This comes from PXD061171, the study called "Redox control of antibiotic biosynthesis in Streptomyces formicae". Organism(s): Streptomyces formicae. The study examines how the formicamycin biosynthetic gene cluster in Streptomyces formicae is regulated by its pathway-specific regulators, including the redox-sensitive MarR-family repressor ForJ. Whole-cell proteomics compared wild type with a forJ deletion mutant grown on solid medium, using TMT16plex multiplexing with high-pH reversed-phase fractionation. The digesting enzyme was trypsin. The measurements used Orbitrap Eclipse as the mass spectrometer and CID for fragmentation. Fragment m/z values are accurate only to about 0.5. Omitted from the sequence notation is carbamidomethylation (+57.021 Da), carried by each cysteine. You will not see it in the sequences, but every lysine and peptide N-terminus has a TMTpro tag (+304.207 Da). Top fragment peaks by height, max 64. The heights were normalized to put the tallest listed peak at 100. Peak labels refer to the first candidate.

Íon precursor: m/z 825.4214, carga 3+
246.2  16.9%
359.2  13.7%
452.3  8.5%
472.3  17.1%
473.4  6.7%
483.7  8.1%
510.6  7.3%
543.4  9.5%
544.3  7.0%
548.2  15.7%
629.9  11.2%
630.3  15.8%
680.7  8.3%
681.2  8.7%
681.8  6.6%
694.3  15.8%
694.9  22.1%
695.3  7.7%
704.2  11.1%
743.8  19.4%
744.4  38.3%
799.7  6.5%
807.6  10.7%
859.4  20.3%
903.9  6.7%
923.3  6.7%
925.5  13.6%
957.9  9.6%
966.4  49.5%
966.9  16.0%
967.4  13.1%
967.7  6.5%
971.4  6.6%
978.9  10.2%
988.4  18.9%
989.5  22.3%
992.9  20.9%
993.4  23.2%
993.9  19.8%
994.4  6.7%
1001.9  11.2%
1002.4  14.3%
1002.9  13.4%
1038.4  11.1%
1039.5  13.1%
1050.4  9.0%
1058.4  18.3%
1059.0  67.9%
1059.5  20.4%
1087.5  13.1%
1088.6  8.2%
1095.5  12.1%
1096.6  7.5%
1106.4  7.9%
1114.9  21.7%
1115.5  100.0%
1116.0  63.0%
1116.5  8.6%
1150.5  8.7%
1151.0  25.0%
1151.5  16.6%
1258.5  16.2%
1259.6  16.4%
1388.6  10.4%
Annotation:
- y2+ +AR, 246.2
- y3+ +I, 359.2
- y4+ +L, 472.3
- y5+ +A, 543.4
- y6+ +S, 630.3
- y7+ +N, 744.4
- y8+ +D, 859.4
- y9+ +E, 988.4
- y10+ +V, 1087.5
- b1+ +F, 452.3
- b3+ +WG, 695.3
- b5+ +ET, 925.5
- b6+ +L, 1038.4
- b7+ +G, 1095.5
- b8+ +Y, 1258.5
- b8++, 629.9
- b9++ +E, 694.3
- b10++ +V, 743.8
- b13++ +EDN, 923.3
- b14++ +S, 966.4
- b15++ +A, 1002.4
- b16++ +L, 1059.0
- b17++ +I, 1115.5
- b18++ +A, 1151.0
- y9-NH3+, 971.4
- b15-H2O++, 992.9
- y4+ M+1, 473.4
- y10+ M+1, 1088.6
- b7+ M+1, 1096.6
First choice: FWGETLGYEVEDNSALIAR
Certainty: 99%
Formula: C106[13C]7H169N25[15N]2O35; Calculated mass: 2473.2450 Da; Mass error: -1.1 ppm; Explained intensity: 55%; Bond coverage: 16 of 18; From protein: Glyoxalase-like domain-containing protein (KY5_4735c, A0A291QE69); Protein's organism: Streptomyces formicae; Precursor neutral mass: 2473.242 Da